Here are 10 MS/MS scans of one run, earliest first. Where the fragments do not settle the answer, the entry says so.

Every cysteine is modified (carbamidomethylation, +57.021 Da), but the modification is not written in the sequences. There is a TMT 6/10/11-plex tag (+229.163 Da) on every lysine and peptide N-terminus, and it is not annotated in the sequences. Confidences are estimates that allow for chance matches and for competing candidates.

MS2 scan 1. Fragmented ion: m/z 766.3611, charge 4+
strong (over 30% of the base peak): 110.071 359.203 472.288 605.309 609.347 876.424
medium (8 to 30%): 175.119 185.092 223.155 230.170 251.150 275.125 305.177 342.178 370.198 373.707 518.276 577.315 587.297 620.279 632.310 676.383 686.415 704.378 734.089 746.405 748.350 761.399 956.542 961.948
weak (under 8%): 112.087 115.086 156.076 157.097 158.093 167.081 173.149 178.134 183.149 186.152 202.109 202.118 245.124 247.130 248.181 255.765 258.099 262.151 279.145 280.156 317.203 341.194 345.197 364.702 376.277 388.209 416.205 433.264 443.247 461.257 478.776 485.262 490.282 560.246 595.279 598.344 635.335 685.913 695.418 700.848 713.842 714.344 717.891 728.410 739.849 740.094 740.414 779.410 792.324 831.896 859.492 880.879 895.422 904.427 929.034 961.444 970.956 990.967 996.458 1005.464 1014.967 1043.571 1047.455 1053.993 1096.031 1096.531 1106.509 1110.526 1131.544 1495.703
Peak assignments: 175.119 -> y1, 262.151 -> y2, 359.203 -> y3, 472.288 -> y4, 609.347 -> y5, 305.177 -> y5(2+), 746.405 -> y6, 373.707 -> y6(2+), 859.492 -> y7, 956.542 -> y8, 478.776 -> y8(2+), 1043.571 -> y9, 317.203 -> b1, 461.257 -> b3, 518.276 -> b4, 605.309 -> b5, 704.378 -> b6, 761.399 -> b7, 876.424 -> b8, 632.310 -> b12(2+), 158.093 -> y1-NH3, 245.124 -> y2-NH3, 341.194 -> y3-H2O, 342.178 -> y3-NH3, 364.702 -> y6-H2O(2+), 443.247 -> b3-H2O, 587.297 -> b5-H2O, 433.264 -> a3, 490.282 -> a4, 577.315 -> a5, 676.383 -> a6, 157.097 -> internal-VG, 167.081 -> internal-SP-H2O, 185.092 -> internal-SP, 223.155 -> internal-IH-CO, 247.130 -> internal-HH-CO, 251.150 -> internal-IH, 275.125 -> internal-HH, 388.209 -> internal-IHH, 485.262 -> internal-PIHH, 598.344 -> internal-PIHHI, 110.071 -> imm. H, 112.087 -> imm. R-NH3, 230.170 -> intact tag
Top hit: SGSGSVGN[Deamidated]GSSRY[Phospho]SPSQNSPIHHIPSR, 0.85
Chemical formula: C121[13C]4H198N40[15N]O47P; Calculated mass: 3061.4206 Da; Error: -1.7 ppm; Bond coverage: 17 of 26; Residues whose order the peaks leave open: G2-S3, G9-R12, Y13-N18

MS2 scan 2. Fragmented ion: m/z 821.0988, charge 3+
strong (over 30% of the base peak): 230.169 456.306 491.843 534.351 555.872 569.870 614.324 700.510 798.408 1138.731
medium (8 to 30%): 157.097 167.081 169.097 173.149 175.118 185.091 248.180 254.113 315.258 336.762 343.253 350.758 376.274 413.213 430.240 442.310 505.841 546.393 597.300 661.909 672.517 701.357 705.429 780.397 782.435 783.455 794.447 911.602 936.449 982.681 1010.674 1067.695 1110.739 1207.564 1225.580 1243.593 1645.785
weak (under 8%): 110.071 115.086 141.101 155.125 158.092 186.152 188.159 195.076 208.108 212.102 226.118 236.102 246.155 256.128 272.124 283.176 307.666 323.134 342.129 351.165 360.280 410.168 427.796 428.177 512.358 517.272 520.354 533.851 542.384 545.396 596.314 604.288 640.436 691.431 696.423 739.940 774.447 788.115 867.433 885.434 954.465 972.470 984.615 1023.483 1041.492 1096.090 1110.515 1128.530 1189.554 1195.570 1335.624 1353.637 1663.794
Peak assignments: 175.118 -> y1, 246.155 -> y2, 430.240 -> y4, 517.272 -> y5, 614.324 -> y6, 307.666 -> y6(2+), 701.357 -> y7, 798.408 -> y8, 885.434 -> y9, 972.470 -> y10, 343.253 -> b1, 700.510 -> b2, 350.758 -> b2(2+), 427.796 -> b4(2+), 911.602 -> b5, 456.306 -> b5(2+), 1010.674 -> b6, 505.841 -> b6(2+), 1067.695 -> b7, 534.351 -> b7(2+), 1138.731 -> b8, 569.870 -> b8(2+), 661.909 -> b10(2+), 158.092 -> y1-NH3, 413.213 -> y4-NH3, 596.314 -> y6-H2O, 597.300 -> y6-NH3, 780.397 -> y8-H2O, 867.433 -> y9-H2O, 954.465 -> y10-H2O, 1041.492 -> y11-H3PO4, 1128.530 -> y12-H3PO4, 1225.580 -> y13-H3PO4, 1353.637 -> y15-H3PO4, 1663.794 -> y19-H3PO4, 696.423 -> b11-H3PO4(2+), 739.940 -> b12-H3PO4(2+), 783.455 -> b13-H3PO4(2+), 315.258 -> a1, 672.517 -> a2, 982.681 -> a6, 1110.739 -> a8, 141.101 -> internal-AP-CO, 157.097 -> internal-GV, 167.081 -> internal-PS-H2O, 169.097 -> internal-AP, 185.091 -> internal-PS, 212.102 -> internal-PGG, 226.118 -> internal-GAP, 254.113 -> internal-SSP-H2O, 256.128 -> internal-APS, 272.124 -> internal-SSP, 230.169 -> intact tag
Top hit: LKPGGVGAPSS[Phospho]SSPSPSPSAR, 0.70; else LKPGGVGAPSSS[Phospho]SPSPSPSAR, 0.20; else LKPGGVGAPSSSS[Phospho]PSPSPSAR, 0.10
The doubt is over which residue is modified.

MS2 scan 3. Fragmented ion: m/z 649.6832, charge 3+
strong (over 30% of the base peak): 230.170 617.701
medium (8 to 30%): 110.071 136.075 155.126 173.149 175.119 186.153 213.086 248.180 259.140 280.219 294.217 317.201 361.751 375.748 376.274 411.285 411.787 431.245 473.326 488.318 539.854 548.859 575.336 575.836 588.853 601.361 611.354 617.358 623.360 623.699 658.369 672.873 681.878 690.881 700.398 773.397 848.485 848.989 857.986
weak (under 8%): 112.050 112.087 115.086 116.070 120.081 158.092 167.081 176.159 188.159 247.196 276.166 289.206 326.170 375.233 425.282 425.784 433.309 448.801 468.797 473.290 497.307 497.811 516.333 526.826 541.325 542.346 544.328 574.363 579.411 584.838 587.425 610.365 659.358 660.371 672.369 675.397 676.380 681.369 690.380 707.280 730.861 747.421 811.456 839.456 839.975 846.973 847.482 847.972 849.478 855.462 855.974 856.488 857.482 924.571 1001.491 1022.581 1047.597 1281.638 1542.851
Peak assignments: 175.119 -> y1, 276.166 -> y2, 375.233 -> y3, 488.318 -> y4, 700.398 -> y6, 587.425 -> b1, 294.217 -> b1(2+), 375.748 -> b2(2+), 425.282 -> b3(2+), 468.797 -> b4(2+), 497.307 -> b5(2+), 158.092 -> y1-NH3, 259.140 -> y2-NH3, 575.336 -> b7-H3PO4(2+), 681.369 -> b9-H3PO4(2+), 112.087 -> imm. R-NH3, 136.075 -> imm. Y, 230.170 -> intact tag
Top hit: KYVSGSS[Phospho]PDLVTR, 0.85; else KYVSGS[Phospho]SPDLVTR, 0.15
The doubt is over which residue is modified.
Chemical formula: C77[13C]8H142N19[15N]2O28P; Calculated mass: 1946.0280 Da; Error: -0.1 ppm; Bond coverage: 10 of 12; Specificity: one end was not made by the enzyme; Residues whose order the peaks leave open: S6-S7, P8-D9

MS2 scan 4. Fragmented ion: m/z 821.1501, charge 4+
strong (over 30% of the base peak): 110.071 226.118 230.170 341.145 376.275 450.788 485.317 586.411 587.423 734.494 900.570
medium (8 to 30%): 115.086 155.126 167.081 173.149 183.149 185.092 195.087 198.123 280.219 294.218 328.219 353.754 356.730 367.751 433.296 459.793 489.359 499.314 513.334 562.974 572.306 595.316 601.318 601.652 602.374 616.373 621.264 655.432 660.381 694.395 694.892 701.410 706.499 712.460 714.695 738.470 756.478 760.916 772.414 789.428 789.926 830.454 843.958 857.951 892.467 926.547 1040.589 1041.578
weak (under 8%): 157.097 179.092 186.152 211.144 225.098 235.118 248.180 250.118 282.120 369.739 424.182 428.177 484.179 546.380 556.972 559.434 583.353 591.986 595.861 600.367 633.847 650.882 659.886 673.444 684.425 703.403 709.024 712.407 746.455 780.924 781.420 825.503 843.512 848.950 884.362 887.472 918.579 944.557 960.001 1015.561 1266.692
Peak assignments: 376.275 -> y1, 489.359 -> y2, 586.411 -> y3, 587.423 -> b1, 294.218 -> b1(2+), 734.494 -> b2, 367.751 -> b2(2+), 655.432 -> y4-H3PO4, 328.219 -> y4-H3PO4(2+), 756.478 -> y5-H3PO4, 843.512 -> y6-H3PO4, 944.557 -> y7-H3PO4, 900.570 -> b4-H3PO4, 450.788 -> b4-H3PO4(2+), 499.314 -> b5-H3PO4(2+), 616.373 -> b7-H3PO4(2+), 659.886 -> b8-H3PO4(2+), 703.403 -> b9-H3PO4(2+), 559.434 -> a1, 706.499 -> a2, 282.120 -> internal-GHS, 341.145 -> internal-PQD, 428.177 -> internal-SPQD, 110.071 -> imm. H, 230.170 -> intact tag
Top hit: KFPS[Phospho]PPHSSNGHSPQDTSTS[Phospho]PIK picked at isotope +1, 0.70; else KFPS[Phospho]PPHSSNGHSPQDTST[Phospho]SPIK picked at isotope +1, 0.10; else KFPS[Phospho]PPHSSNGHS[Phospho]PQDTSTSPIK picked at isotope +1, 0.05
The doubt is over which residue is modified.

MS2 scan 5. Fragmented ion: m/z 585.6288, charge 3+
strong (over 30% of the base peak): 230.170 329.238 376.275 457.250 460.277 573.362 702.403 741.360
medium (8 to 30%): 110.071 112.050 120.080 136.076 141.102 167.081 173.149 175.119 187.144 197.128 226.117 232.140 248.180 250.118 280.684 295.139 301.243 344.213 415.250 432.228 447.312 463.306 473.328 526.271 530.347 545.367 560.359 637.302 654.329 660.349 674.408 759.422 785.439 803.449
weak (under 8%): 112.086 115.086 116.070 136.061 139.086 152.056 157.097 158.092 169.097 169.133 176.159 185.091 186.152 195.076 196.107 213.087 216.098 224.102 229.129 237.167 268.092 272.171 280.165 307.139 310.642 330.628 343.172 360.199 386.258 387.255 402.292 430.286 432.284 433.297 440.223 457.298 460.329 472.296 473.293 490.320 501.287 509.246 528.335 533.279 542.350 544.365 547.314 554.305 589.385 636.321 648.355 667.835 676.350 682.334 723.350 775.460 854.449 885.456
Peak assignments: 175.119 -> y1, 232.140 -> y2, 360.199 -> y3, 457.250 -> y4, 229.129 -> y4(2+), 329.238 -> b1, 460.277 -> b2, 573.362 -> b3, 702.403 -> b4, 803.449 -> b5, 158.092 -> y1-NH3, 343.172 -> y3-NH3, 440.223 -> y4-NH3, 526.271 -> y5-H3PO4, 654.329 -> y6-H3PO4, 741.360 -> y7-H3PO4, 854.449 -> y8-H3PO4, 785.439 -> b5-H2O, 301.243 -> a1, 432.284 -> a2, 545.367 -> a3, 674.408 -> a4, 775.460 -> a5, 112.086 -> imm. R-NH3, 230.170 -> intact tag
Top hit: VMLETLSQS[Phospho]PQGR, 0.98
Chemical formula: C68[13C]4H125N19[15N]O26PS; Calculated mass: 1753.8637 Da; Error: +0.5 ppm; Bond coverage: 9 of 12; Specificity: one end was not made by the enzyme; Residues whose order the peaks leave open: L6-S9

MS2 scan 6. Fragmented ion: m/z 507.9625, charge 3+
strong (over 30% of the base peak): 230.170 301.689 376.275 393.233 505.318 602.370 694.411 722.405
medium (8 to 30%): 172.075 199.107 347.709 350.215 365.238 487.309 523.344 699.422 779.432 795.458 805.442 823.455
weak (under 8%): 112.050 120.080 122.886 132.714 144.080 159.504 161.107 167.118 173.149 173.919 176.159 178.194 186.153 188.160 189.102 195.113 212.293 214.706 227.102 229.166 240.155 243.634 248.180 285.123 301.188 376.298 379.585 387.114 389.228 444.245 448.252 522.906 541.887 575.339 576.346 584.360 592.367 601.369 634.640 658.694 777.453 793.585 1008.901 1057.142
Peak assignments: 376.275 -> y1, 505.318 -> y2, 602.370 -> y3, 301.689 -> y3(2+), 699.422 -> y4, 350.215 -> y4(2+), 393.233 -> b1, 575.339 -> b3, 722.405 -> b4, 823.455 -> b5, 487.309 -> y2-H2O, 584.360 -> y3-H2O, 805.442 -> b5-H2O, 365.238 -> a1, 694.411 -> a4, 795.458 -> a5, 167.118 -> internal-PP-CO, 195.113 -> internal-PP, 199.107 -> internal-TP, 227.102 -> internal-PE, 120.080 -> imm. F, 230.170 -> intact tag
Top hit: YLS[Dehydrated]FTPPEK, 0.80

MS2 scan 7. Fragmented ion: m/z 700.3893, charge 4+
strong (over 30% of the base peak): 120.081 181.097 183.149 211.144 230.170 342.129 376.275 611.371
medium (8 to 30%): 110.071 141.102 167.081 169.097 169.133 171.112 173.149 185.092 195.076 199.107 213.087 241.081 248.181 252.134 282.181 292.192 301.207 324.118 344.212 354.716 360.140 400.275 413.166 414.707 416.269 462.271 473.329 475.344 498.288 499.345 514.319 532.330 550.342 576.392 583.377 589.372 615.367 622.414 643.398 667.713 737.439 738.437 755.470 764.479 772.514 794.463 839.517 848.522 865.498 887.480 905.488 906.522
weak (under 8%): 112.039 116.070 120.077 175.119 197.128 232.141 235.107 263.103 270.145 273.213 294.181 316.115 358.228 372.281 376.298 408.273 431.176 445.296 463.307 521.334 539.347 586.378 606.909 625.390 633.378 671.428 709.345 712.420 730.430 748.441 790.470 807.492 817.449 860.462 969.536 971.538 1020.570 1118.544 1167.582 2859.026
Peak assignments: 376.275 -> y1, 301.207 -> b1, 400.275 -> b2, 499.345 -> b3, 586.378 -> b4, 643.398 -> b5, 790.470 -> b6, 905.488 -> b7, 1167.582 -> b9, 625.390 -> b5-H2O, 887.480 -> b7-H2O, 273.213 -> a1, 372.281 -> a2, 514.319 -> internal-SSK-H2O, 532.330 -> internal-SSK, 633.378 -> internal-TSSK, 730.430 -> internal-PTSSK, 120.081 -> imm. F, 230.170 -> intact tag
Top hit: AVVSGFDFDS[Phospho]PTSSKKK picked at isotope +2, 0.50; else AVVSGFDFDSPTS[Phospho]SKKK picked at isotope +2, 0.20; else AVVSGFDFDSPT[Phospho]SSKKK picked at isotope +2, 0.15; else AVVSGFDFDSPTSS[Phospho]KKK picked at isotope +2, 0.10
The doubt is over which residue is modified.

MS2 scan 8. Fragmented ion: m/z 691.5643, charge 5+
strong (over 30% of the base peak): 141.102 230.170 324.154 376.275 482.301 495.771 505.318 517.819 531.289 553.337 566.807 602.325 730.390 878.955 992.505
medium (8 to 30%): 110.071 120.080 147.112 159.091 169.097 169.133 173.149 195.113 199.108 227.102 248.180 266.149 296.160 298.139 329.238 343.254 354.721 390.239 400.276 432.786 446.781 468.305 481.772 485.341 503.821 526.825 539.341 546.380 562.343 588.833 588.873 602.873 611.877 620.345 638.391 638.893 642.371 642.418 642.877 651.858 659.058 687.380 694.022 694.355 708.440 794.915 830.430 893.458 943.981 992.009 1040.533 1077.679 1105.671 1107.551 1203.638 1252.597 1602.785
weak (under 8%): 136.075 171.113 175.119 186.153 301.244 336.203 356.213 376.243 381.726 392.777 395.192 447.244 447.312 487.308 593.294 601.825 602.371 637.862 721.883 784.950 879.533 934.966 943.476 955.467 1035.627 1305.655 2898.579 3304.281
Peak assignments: 376.275 -> y1, 505.318 -> y2, 620.345 -> y3, 893.458 -> y5, 1107.551 -> y7, 730.390 -> y10(2+), 794.915 -> y11(2+), 830.430 -> y12(2+), 878.955 -> y13(2+), 943.476 -> y14(2+), 992.009 -> y15(2+), 1040.533 -> y16(2+), 694.022 -> y16(3+), 329.238 -> b1, 485.341 -> b2, 495.771 -> b7(2+), 531.289 -> b8(2+), 566.807 -> b9(2+), 1203.638 -> b10, 602.325 -> b10(2+), 651.858 -> b11(2+), 687.380 -> b12(2+), 487.308 -> y2-H2O, 721.883 -> y10-NH3(2+), 934.966 -> y14-NH3(2+), 708.440 -> b5-H3PO4, 354.721 -> b5-H3PO4(2+), 395.192 -> b5-NH3(2+), 390.239 -> b6-H3PO4(2+), 446.781 -> b7-H3PO4(2+), 482.301 -> b8-H3PO4(2+), 517.819 -> b9-H3PO4(2+), 1105.671 -> b10-H3PO4, 553.337 -> b10-H3PO4(2+), 602.873 -> b11-H3PO4(2+), 638.391 -> b12-H3PO4(2+), 301.244 -> a1, 141.102 -> internal-AP-CO, 169.097 -> internal-AP, 171.113 -> internal-AV, 195.113 -> internal-PP, 199.108 -> internal-PE-CO, 227.102 -> internal-PE, 266.149 -> internal-APP, 298.139 -> internal-EPA, 324.154 -> internal-PPE, 159.091 -> imm. W, 230.170 -> intact tag, 638.893 -> b12-H3PO4(2+) 13C, 694.355 -> y16(3+) 13C, 943.981 -> y14(2+) 13C, 992.505 -> y15(2+) 13C
Top hit: VRPGS[Phospho]ALAAAVAPPEPAEPVRDVSWDEK picked at isotope +1, 0.99
Chemical formula: C145[13C]8H245N38[15N]2O48P; Calculated mass: 3451.7907 Da; Bond coverage: 19 of 27; Residues whose order the peaks leave open: P3-L7, P19-R21, D22-V23, S24-W25

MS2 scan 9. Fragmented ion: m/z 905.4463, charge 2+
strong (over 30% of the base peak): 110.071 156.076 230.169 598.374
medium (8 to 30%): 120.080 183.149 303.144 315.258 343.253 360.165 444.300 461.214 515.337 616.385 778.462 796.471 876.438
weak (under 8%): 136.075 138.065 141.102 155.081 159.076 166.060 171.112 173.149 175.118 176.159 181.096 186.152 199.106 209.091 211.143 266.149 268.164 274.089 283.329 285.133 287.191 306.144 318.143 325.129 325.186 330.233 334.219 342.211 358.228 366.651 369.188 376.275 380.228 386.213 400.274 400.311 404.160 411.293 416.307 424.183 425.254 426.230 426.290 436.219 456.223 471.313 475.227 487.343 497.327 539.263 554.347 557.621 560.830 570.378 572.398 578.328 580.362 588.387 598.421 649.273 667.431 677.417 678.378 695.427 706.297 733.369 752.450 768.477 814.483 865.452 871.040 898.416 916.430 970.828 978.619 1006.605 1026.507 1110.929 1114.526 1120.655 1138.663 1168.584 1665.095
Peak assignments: 156.076 -> y1, 303.144 -> y2, 360.165 -> y3, 461.214 -> y4, 649.273 -> y6, 706.297 -> y7, 916.430 -> y9, 343.253 -> b1, 444.300 -> b2, 515.337 -> b3, 616.385 -> b4, 138.065 -> y1-H2O, 285.133 -> y2-H2O, 898.416 -> y9-H2O, 426.290 -> b2-H2O, 497.327 -> b3-H2O, 598.374 -> b4-H2O, 695.427 -> b5-H2O, 796.471 -> b6-H3PO4, 876.438 -> b6-H2O, 1006.605 -> b8-H3PO4, 1120.655 -> b10-H3PO4, 315.258 -> a1, 416.307 -> a2, 487.343 -> a3, 588.387 -> a4, 159.076 -> internal-TG, 171.112 -> internal-LG, 181.096 -> internal-TP-H2O, 183.149 -> internal-PL-CO, 199.106 -> internal-TP, 211.143 -> internal-PL, 268.164 -> internal-PLG, 306.144 -> internal-TGF, 325.186 -> internal-PLGG, 456.223 -> internal-PLGGM, 110.071 -> imm. H, 120.080 -> imm. F, 230.169 -> intact tag
Top hit: LTATPT[Phospho]PLGGMTGFH, 0.70; else LTAT[Phospho]PTPLGGMTGFH, 0.30
The doubt is over which residue is modified.

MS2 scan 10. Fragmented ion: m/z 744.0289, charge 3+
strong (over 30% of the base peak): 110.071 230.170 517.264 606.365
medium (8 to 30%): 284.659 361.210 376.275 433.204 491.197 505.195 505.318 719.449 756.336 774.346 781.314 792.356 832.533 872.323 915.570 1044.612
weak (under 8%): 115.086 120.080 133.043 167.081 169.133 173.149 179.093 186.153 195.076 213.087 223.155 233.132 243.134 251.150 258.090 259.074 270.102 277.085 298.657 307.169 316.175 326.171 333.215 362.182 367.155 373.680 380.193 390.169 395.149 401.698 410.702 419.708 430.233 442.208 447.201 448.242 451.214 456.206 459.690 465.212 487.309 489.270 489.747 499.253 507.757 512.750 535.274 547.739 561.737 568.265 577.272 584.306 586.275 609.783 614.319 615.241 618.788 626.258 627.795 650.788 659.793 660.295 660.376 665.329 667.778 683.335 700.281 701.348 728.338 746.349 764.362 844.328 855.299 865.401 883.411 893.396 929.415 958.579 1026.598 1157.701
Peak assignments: 376.275 -> y1, 505.318 -> y2, 606.365 -> y3, 719.449 -> y4, 832.533 -> y5, 361.210 -> b1, 448.242 -> b2, 615.241 -> b3, 872.323 -> b5, 505.195 -> b6(2+), 561.737 -> b7(2+), 626.258 -> b8(2+), 487.309 -> y2-H2O, 915.570 -> y6-CH4SO, 1044.612 -> y7-CH4SO, 1157.701 -> y8-CH4SO, 883.411 -> y12-NH3(2+), 430.233 -> b2-H2O, 517.264 -> b3-H3PO4, 614.319 -> b4-H3PO4, 774.346 -> b5-H3PO4, 456.206 -> b6-H3PO4(2+), 512.750 -> b7-H3PO4(2+), 577.272 -> b8-H3PO4(2+), 650.788 -> b9-H3PO4(2+), 333.215 -> a1, 844.328 -> a5, 223.155 -> internal-HI-CO, 243.134 -> internal-IE, 251.150 -> internal-HI, 258.090 -> internal-PC, 259.074 -> internal-EM[Oxidation]-H2O, 277.085 -> internal-EM[Oxidation], 362.182 -> internal-HIE-H2O, 380.193 -> internal-HIE, 390.169 -> internal-IEM[Oxidation], 395.149 -> internal-PCH, 110.071 -> imm. H, 133.043 -> imm. C(cam), 230.170 -> intact tag
Top hit: MSS[Phospho]PCHIEM[Oxidation]ILTEK, 0.98
Chemical formula: C86[13C]8H159N20[15N]2O31PS3; Calculated mass: 2229.0650 Da; Error: -0.1 ppm; Bond coverage: 12 of 13; Specificity: one end was not made by the enzyme; Residues whose order the peaks leave open: P4-C5

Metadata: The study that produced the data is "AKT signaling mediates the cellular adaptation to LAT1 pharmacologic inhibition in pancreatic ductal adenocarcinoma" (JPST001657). Sample from Homo sapiens. The peptides come from proteins digested with trypsin. What were the spectra measured on? Q Exactive.